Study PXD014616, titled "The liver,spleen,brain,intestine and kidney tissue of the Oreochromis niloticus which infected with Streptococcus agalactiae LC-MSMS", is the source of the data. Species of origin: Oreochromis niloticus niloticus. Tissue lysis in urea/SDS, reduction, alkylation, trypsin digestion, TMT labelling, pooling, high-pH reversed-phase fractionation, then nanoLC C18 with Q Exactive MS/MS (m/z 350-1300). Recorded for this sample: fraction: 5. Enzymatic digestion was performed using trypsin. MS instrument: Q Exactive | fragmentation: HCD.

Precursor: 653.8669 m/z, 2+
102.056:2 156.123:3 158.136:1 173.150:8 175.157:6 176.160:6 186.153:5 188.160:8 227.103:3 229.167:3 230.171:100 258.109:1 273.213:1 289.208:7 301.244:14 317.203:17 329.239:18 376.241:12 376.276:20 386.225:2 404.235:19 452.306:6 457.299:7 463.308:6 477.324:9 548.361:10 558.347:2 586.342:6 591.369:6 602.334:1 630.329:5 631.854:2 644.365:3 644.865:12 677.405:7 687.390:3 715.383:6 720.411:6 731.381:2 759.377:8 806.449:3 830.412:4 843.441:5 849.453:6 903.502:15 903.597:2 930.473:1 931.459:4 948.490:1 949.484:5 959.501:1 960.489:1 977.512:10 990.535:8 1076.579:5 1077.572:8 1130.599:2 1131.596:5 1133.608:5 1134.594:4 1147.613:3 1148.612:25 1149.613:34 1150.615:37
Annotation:
102.056	immonium E
230.171	tag ion
289.208	a1
317.203	b1
376.241	a2
376.276	y1
386.225	b2-H2O
404.235	b2
477.324	y2
548.361	y3
602.334	a4
630.329	b4
644.865	parent-H2O^2
677.405	y4
731.381	a5
759.377	b5
806.449	y5
830.412	b6
903.502	y6
931.459	b7
990.535	y7
Putative IDs:
#1 (+229.16)-SSPEEATK(+229.16) (prob. 0.99)
Modified residues: a TMT 6/10/11-plex tag on the N-terminus and a TMT 6/10/11-plex tag on K8 | Elemental formula: C50[13C]8H97N11[15N]2O20 | Monoisotopic mass: 1305.7182 Da | Precursor mass error: +0.8 ppm | Bond coverage: 7 of 7 | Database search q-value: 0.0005 | Measured neutral mass: 1305.719 Da | Order not shown by the fragments: none